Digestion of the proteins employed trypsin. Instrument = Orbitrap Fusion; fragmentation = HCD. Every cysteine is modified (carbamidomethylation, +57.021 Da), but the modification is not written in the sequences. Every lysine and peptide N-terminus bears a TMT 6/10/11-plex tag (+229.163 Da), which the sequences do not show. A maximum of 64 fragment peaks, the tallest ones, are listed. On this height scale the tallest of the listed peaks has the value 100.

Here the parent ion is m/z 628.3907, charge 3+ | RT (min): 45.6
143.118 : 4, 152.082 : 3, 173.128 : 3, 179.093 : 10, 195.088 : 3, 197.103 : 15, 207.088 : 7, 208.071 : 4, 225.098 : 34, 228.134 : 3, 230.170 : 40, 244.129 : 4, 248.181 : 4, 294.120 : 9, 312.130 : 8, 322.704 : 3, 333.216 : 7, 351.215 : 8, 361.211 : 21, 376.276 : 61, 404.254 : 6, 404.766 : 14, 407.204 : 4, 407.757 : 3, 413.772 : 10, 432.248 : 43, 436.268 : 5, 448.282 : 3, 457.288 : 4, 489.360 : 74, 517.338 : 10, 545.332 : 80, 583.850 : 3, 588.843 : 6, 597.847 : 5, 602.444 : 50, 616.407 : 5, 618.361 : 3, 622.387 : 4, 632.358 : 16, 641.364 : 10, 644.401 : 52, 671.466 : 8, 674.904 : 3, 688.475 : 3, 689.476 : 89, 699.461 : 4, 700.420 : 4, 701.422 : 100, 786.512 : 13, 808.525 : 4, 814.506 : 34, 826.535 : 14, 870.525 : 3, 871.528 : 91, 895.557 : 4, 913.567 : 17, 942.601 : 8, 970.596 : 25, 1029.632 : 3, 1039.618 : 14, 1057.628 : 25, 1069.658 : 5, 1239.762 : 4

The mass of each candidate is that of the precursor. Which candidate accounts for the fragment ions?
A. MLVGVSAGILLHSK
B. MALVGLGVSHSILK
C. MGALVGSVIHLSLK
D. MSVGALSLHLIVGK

Final answer: B, MALVGLGVSHSILK.

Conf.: almost certain
Identified fragments: internal-SH-CO at 197.103, internal-SH-H2O at 207.088, internal-SH at 225.098, internal-GLG at 228.134, cleaved tag at 230.170, internal-GVS at 244.129, internal-SHS-H2O at 294.120, internal-SHS at 312.130, a1+ at 333.216, b1+ at 361.211, y1+ at 376.276, a2+ at 404.254, y5-H2O++ at 404.766, y5++ at 413.772, b2+ at 432.248, y6-H2O++ at 448.282, y6++ at 457.288, y2+ at 489.360, a3+ at 517.338, b3+ at 545.332, b10-H2O++ at 588.843, b10++ at 597.847, y3+ at 602.444, a4+ at 616.407, precursor-H2O+++ at 622.387, b11-H2O++ at 632.358, b11++ at 641.364, b4+ at 644.401, y4-H2O+ at 671.466, y4+ at 689.476, b5+ at 701.422, a6+ at 786.512, y5-H2O+ at 808.525, b6+ at 814.506, y5+ at 826.535, b7+ at 871.528, y6-H2O+ at 895.557, y6+ at 913.567, a8+ at 942.601, b8+ at 970.596, a9+ at 1029.632, b9-H2O+ at 1039.618, b9+ at 1057.628, y8+ at 1069.658, y10+ at 1239.762